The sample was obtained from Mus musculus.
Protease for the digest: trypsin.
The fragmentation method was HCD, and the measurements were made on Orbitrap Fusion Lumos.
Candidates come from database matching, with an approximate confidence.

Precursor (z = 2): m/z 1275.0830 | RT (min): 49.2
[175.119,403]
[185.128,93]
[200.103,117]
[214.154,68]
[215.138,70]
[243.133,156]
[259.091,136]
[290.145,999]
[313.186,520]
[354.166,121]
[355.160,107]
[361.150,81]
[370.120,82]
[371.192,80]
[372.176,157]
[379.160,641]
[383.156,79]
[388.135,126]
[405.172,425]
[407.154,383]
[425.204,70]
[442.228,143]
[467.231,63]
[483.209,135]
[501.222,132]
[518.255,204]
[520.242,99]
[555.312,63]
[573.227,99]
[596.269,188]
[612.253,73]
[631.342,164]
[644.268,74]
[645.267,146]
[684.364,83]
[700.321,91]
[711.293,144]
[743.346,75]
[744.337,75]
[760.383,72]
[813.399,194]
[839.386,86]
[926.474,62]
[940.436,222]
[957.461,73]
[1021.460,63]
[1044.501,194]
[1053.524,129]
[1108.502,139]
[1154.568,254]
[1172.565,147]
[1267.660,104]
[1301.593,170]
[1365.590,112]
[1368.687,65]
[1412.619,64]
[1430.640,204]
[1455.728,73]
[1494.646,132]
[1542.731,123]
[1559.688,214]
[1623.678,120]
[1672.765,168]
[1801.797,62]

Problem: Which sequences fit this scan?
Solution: IAQLEEELEEEQSNM[Oxidation]ELLN[Deamidated]DR
Est. probability: 95%
Close rivals: none

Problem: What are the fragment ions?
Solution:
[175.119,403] y1
[185.128,93] b2
[200.103,117] ?
[214.154,68] ?
[215.138,70] ?
[243.133,156] ?
[259.091,136] ?
[290.145,999] y2
[313.186,520] b3
[354.166,121] int. LEE-H2O
[355.160,107] ?
[361.150,81] ?
[370.120,82] ?
[371.192,80] int. QLE
[372.176,157] int. LEE
[379.160,641] ?
[383.156,79] ?
[388.135,126] int. EEE
[405.172,425] y3
[407.154,383] ?
[425.204,70] ?
[442.228,143] int. AQLE
[467.231,63] ?
[483.209,135] ?
[501.222,132] int. LEEE
[518.255,204] y4
[520.242,99] ?
[555.312,63] b5
[573.227,99] ?
[596.269,188] ?
[612.253,73] ?
[631.342,164] y5
[644.268,74] ?
[645.267,146] ?
[684.364,83] ?
[700.321,91] ?
[711.293,144] ?
[743.346,75] ?
[744.337,75] ?
[760.383,72] y6
[813.399,194] b7
[839.386,86] ?
[926.474,62] b8
[940.436,222] ?
[957.461,73] y8-CH4SO
[1021.460,63] y8
[1044.501,194] ?
[1053.524,129] ?
[1108.502,139] y9
[1154.568,254] ?
[1172.565,147] ?
[1267.660,104] ?
[1301.593,170] y11-CH4SO
[1365.590,112] y11
[1368.687,65] ?
[1412.619,64] ?
[1430.640,204] y12-CH4SO
[1455.728,73] ?
[1494.646,132] y12
[1542.731,123] ?
[1559.688,214] y13-CH4SO
[1623.678,120] y13
[1672.765,168] y14-CH4SO
[1801.797,62] y15-CH4SO

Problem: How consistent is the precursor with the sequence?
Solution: The calculated m/z comes out at 1275.0816, for an error of +1.1 ppm.

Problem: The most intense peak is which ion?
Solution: The ion y2 accounts for m/z 290.145: the last 2 residues (DR), charge 1+.

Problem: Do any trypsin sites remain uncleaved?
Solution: Missed cleavages: none.